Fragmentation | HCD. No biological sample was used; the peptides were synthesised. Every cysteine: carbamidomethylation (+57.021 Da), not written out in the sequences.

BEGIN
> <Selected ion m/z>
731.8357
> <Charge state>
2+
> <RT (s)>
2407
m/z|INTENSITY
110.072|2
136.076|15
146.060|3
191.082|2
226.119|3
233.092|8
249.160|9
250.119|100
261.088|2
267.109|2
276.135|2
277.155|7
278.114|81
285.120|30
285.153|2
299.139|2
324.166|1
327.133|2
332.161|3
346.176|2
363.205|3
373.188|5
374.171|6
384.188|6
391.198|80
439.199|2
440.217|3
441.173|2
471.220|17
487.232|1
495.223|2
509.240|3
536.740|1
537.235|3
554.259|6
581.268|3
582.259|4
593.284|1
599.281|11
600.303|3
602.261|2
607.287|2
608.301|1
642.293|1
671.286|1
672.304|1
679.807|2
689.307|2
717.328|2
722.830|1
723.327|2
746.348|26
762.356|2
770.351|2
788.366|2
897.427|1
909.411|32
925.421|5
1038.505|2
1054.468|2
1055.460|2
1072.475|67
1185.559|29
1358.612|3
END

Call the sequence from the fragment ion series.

The precursor has m/z 731.8357 and charge 2+, which gives a neutral mass of 1461.657 Da.

Take water plus a proton (19.018) as the start and read the y series from the C-terminus:
y2 285.120: +266.102 = tentatively E + H, order unknown
y3 384.188: +99.068 = V
y4 471.220: +87.032 = S
y5 599.281: +128.061 = Q
y6 746.348: +147.067 = F
y7 909.411: +163.063 = Y
y8 1072.475: +163.064 = Y
y9 1185.559: +113.084 = L/I
Taking the last y ion from MH+ leaves 277.11 = tentatively N + Y, order unknown

b series, read from the N-terminus, beginning at a proton (1.007):
b2 278.114: +277.107 = tentatively N + Y, order unknown
b3 391.198: +113.084 = L/I
b4 554.259: +163.061 = Y
b5 717.328: +163.069 = Y

Reading, N- to C-terminus: <gap 277.107>LYYFQSV<gap 266.102> (unresolved stretches are given as masses). L is written for L/I.

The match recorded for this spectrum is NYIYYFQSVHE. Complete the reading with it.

277.107: NY, 277.106 by calculation
266.102: HE, 266.102 by calculation
Peptide mass: 1461.656 Da (calculated).

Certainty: 0.99
Matched peaks:
- imm H, 110.072
- imm Y, 136.076
- int YI-CO, 249.160
- a2, 250.119
- b2-NH3, 261.088
- y2-H2O, 267.109
- int FQ, 276.135
- int YI, 277.155
- b2, 278.114
- y2, 285.120
- int YY-CO, 299.139
- int SVH, 324.166
- int YY, 327.133
- a3, 363.205
- b3-H2O, 373.188
- b3-NH3, 374.171
- y3, 384.188
- b3, 391.198
- int YFQ, 439.199
- int YIY, 440.217
- y4, 471.220
- y8 2+, 536.740
- b4-NH3, 537.235
- b4, 554.259
- y5-H2O, 581.268
- y9 2+, 593.284
- y5, 599.281
- int YYFQ, 602.261
- b5, 717.328
- precursor-H2O 2+, 722.830
- precursor-NH3 2+, 723.327
- y6, 746.348
- y7, 909.411
- y8-H2O, 1054.468
- y8, 1072.475
- y9, 1185.559